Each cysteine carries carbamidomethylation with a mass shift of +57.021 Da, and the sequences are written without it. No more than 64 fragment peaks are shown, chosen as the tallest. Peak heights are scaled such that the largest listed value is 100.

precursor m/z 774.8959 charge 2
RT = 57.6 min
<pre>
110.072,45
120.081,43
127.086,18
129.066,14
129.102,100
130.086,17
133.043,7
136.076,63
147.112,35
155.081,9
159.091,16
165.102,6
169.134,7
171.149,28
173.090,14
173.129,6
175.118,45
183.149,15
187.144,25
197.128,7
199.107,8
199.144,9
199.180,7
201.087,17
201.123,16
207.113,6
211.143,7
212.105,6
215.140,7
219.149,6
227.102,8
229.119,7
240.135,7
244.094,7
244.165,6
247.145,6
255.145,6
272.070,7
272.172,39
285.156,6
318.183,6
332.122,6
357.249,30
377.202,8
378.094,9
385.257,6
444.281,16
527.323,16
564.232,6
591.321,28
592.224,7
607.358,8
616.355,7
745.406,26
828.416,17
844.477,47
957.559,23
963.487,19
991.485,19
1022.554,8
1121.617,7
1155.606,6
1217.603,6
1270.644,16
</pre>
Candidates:
#1 LTDDM[Oxidation]IVETASPLK	firm
Molecular formula: C66H113N15O25S | Monoisotopic mass: 1547.7753 Da | Precursor error: +1.3 ppm | Bonds covered: 7 of 13 | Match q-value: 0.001 | Residues the ladder does not order: L1-T2, D3-M5, E8-A10, P12-L13
Fragment ions: 129.102 y1-H2O, 844.477 y8, 147.112 y1, 357.249 y3, 745.406 y7, 187.144 a2, 957.559 y9, 130.086 y1-NH3, 1270.644 y12-CH4SO, 444.281 y4, 378.094 internal DDM[Oxidation], 197.128 b2-H2O, 592.224 b5, 215.140 b2, 564.232 a5

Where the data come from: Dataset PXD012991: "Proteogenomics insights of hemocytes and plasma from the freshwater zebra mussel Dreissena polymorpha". The specimen is from Dreissena polymorpha. Peptides were produced with trypsin as the protease. Spectrometer: Q Exactive.